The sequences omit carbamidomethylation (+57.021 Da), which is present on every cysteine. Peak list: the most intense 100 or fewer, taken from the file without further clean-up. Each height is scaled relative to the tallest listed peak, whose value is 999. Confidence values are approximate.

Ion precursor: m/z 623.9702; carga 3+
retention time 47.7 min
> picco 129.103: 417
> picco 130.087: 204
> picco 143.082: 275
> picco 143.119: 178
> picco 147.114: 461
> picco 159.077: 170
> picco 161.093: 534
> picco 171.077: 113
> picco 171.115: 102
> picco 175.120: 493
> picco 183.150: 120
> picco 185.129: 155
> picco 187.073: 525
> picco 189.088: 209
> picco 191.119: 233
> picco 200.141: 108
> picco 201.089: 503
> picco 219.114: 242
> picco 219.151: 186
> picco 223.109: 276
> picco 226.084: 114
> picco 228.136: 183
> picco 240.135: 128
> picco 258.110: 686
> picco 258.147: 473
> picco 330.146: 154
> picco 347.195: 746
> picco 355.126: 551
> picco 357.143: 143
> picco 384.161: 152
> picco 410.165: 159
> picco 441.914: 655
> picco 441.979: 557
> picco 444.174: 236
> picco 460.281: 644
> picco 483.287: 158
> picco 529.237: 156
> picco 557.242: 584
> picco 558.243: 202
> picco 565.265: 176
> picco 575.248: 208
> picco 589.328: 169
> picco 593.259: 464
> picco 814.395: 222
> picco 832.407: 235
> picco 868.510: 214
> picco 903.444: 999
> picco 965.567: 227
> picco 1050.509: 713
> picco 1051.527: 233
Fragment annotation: 147.114: y1, 347.195: y3, 460.281: y4, 589.328: y5, 832.407: y7, 903.444: y8, 1050.509: y9, 189.088: b2, 593.259: b6, 129.103: y1-H2O, 130.087: y1-NH3, 258.147: y2-H2O, 814.395: y7-H2O, 171.077: b2-H2O, 357.143: b4-H2O, 575.248: b6-H2O, 161.093: a2, 565.265: a6, 159.077: int TG, 185.129: int IA, 187.073: int GE, 191.119: int AF-CO, 200.141: int VQ-CO, 201.089: int EA, 219.114: int AF, 228.136: int VQ, 258.110: int QE, 444.174: int AS[+27.9949]QE
Plausible peptides:
1. STGEAFVQFAS[+27.9949]QEIAEK, probability 85%
Molecular formula: C82H124N20O30 | Error: +5.1 ppm | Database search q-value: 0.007 | Order not shown by the fragments: S1-T2, G3-F6, V7-Q8, S11-Q12, A15-E16

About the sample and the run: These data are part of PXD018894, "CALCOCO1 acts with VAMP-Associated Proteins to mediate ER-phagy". The sample under study is from Homo sapiens. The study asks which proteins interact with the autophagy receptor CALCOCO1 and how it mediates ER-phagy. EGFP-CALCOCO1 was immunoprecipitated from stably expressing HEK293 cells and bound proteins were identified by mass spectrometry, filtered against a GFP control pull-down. Recorded for this sample: strain: Flp-In T-REx HEK293; material: cell lysate; genotype: stable expression of EGFP-CALCOCO1; treatment: bait: EGFP-CALCOCO1; extract: GFP immunoprecipitate. Cleavage enzyme: trypsin. Spectra from Q Exactive, fragmentation method HCD.